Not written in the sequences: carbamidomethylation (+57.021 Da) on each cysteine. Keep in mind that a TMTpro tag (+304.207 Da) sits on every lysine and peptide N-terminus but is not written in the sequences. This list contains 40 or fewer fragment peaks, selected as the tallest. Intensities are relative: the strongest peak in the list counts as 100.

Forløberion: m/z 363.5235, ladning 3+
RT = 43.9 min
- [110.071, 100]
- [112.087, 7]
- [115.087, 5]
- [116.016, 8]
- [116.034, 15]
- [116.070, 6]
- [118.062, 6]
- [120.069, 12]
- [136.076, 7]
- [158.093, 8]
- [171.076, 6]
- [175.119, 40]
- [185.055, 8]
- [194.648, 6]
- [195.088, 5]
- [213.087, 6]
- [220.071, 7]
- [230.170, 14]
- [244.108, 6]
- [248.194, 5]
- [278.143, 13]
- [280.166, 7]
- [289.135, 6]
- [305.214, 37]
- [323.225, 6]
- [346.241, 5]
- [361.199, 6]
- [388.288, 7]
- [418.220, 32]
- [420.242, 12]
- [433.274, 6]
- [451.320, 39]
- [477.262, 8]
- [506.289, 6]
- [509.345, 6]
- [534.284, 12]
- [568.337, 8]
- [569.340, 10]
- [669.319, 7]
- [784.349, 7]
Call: N[Deamidated]GGHGWR
Posterior probability: 99%
Not ruled out: nothing close
Elemental formula: C41[13C]7H70N14[15N]2O13 | Monoisotopic mass: 1087.5484 Da | Precursor error: +0.3 ppm | Bonds covered: 6 of 6 | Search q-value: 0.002 | Species: Homo sapiens | Residues the ladder does not order: none
Annotation:
110.071  imm. H
112.087  imm. R-NH3
158.093  y1-NH3
175.119  y1
195.088  GH internal
244.108  GW internal
278.143  y4(2+)
305.214  cleaved tag
361.199  y2
418.220  y3
420.242  b1
477.262  b2
506.289  a3
534.284  b3
669.319  y6

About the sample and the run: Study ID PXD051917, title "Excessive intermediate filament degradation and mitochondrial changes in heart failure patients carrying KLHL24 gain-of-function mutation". Sample organism: Homo sapiens. Digestion of the proteins employed trypsin. Fragmentation: HCD; instrument: Orbitrap Exploris 480.